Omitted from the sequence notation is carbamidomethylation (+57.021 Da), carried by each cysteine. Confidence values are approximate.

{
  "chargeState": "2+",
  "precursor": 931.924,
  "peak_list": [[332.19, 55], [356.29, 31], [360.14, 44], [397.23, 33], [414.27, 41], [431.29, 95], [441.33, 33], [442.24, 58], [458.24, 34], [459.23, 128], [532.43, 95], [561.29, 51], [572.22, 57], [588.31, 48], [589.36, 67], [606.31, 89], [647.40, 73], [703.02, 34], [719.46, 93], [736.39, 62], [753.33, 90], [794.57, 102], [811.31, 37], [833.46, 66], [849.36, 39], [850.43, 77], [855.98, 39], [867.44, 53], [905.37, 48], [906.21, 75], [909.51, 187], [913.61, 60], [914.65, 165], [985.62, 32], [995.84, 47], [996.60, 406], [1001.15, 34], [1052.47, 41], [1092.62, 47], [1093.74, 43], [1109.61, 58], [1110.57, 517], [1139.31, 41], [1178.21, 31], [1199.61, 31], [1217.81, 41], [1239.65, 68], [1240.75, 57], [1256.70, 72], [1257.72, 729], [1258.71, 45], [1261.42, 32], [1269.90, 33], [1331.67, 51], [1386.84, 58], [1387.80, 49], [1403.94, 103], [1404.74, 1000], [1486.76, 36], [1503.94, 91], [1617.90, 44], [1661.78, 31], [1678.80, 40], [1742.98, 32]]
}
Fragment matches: y4 = 532.43 | y5 +D = 647.40 | y6 +F = 794.57 | y7 +D = 909.51 | y8 +S = 996.60 | y9 +N = 1110.57 | y10 +F = 1257.72 | y11 +F = 1404.74 | y11^2 = 703.02 | y12 +V = 1503.94 | y13 +N = 1617.90 | b3 +MNN = 360.14 | b4 +V = 459.23 | b5 +F = 606.31 | b6 +F = 753.33 | b7 +N = 867.44 | b11 = 1331.67 | b14 +SIF = 1678.80 | y9-H2O = 1092.62 | y10-H2O = 1239.65 | y11-H2O = 1386.84 | y12-NH3 = 1486.76 | b4-H2O = 441.33 | b4-NH3 = 442.24 | b5-H2O = 588.31 | b5-NH3 = 589.36 | b6-NH3 = 736.39 | b7-H2O = 849.36 | b7-NH3 = 850.43 | b9-NH3 = 1052.47 | b10-NH3 = 1199.61 | b14-NH3 = 1661.78 | a4 = 431.29 | y10-H2O 13C = 1240.75 | y10 13C = 1258.71
Best hit: MNNVFFNSDFDSIFR[Label:13C(6)15N(4)], high, 99%
Calculated mass: 1861.8333 Da; Backbone bonds with an ion: 11 of 14; Protein match: ATP-dependent Clp protease ATP-binding subunit ClpL (CNH36_14295, A0AAU8WUR7); Protein's organism: Staphylococcus aureus; Precursor neutral mass: 1861.833 Da

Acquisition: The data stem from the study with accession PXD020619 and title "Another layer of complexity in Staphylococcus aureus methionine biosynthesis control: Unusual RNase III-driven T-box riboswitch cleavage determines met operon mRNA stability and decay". Species: Staphylococcus aureus subsp. aureus str. Newman. Experimental condition: strain: Newman; material: cells; medium: chemically defined medium without methionine; treatment: methionine addition after methionine deprivation; dose: 10 mM methionine. enzyme=trypsin. Low-resolution MS/MS; allow 0.5 m/z on fragment masses.